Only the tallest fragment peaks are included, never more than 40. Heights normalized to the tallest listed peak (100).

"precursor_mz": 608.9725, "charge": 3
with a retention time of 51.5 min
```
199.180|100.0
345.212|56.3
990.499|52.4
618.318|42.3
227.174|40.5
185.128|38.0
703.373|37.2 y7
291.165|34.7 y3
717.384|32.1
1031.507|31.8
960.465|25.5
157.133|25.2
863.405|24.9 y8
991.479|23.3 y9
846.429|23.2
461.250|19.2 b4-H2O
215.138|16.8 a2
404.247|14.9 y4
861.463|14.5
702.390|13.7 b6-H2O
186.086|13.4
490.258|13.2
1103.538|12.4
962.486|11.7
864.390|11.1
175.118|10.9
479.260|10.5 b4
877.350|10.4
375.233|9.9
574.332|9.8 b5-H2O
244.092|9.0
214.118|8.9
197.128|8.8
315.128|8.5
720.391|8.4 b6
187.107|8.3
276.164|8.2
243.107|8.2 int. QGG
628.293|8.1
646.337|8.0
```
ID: EIVHIQGGQC[+57.0215]GNQIGSK [0.90]
Mods: carbamidomethylation on C10
Elemental formula: C75H125N25O26S
Precursor error: +0.5 ppm
Cleavages seen: 7 of 16
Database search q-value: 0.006

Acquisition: The peptides come from proteins digested with trypsin. Spectra from Q Exactive.